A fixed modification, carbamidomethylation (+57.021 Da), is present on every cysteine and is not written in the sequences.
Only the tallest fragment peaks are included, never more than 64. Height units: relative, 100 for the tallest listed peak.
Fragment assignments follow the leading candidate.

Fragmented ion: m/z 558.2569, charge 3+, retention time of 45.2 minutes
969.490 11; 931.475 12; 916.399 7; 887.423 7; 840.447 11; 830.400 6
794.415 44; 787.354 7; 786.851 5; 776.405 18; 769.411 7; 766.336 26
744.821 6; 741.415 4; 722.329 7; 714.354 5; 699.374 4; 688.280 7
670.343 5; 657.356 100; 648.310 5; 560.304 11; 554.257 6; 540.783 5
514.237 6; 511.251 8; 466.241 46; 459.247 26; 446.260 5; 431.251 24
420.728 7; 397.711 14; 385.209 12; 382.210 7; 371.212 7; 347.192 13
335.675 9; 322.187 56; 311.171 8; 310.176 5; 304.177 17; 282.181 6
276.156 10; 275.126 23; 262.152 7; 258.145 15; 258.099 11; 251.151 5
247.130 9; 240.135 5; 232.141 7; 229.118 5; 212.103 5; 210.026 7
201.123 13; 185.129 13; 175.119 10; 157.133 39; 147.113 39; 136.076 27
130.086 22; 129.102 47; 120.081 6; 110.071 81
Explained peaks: 175.119 -> y1 +R, 262.152 -> y2 +S, 554.257 -> y4 +YE, 766.336 -> y6 +PD, 688.280 -> y11++, 744.821 -> y12++ +L, 185.129 -> b2 +AL, 157.133 -> a2, 110.071 -> imm(H), 136.076 -> imm(Y)
Leading candidate: ALLEDNNHPDYESR
Confidence: highly likely
Modifications: none; Monoisotopic mass: 1671.7489 Da; Explained intensity: 22%; Backbone bonds with an ion: 6 of 13; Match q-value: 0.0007

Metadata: Cleaved with trypsin. Which instrument and fragmentation? Orbitrap Exploris 480 and HCD.